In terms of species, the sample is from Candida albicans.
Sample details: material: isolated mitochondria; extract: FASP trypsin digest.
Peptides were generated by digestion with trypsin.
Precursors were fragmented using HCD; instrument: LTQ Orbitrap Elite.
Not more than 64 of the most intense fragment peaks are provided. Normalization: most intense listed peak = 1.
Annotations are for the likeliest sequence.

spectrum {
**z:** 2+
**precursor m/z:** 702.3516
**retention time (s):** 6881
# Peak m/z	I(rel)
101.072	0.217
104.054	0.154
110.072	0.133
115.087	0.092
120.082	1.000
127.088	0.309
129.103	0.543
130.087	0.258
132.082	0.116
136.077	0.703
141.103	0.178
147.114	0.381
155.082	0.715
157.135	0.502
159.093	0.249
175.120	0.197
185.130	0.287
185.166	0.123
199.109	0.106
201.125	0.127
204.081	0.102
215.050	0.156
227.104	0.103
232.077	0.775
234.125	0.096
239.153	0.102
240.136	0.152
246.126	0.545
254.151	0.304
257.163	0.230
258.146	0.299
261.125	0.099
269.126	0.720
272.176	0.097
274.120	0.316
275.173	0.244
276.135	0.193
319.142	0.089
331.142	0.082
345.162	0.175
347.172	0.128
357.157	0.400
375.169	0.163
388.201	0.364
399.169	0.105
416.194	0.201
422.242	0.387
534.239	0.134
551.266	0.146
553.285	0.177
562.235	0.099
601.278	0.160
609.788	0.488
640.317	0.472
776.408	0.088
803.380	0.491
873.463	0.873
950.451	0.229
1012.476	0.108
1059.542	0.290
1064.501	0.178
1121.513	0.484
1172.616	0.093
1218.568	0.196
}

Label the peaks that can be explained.
* 175.120 = y_1 +R
* 776.408 = y_6
* 873.463 = y_7 +P
* 1059.542 = y_8 +W
* 232.077 = b_2 +AC(cam)
* 345.162 = b_3 +I
* 204.081 = a_2
* 159.093 = imm. W

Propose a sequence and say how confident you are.
* AC(cam)IWPTSNIWR	0.95
Apparently also in the isolation window: LAPGNFYSMFQK (2+), giving y_1 147.114, b_2 185.130, y_2 275.173, y_3 422.242, y_4 553.285, y_5 640.317, y_6 803.380, y_7 950.451, y_8 1064.501, y_9 1121.513, y_10 1218.568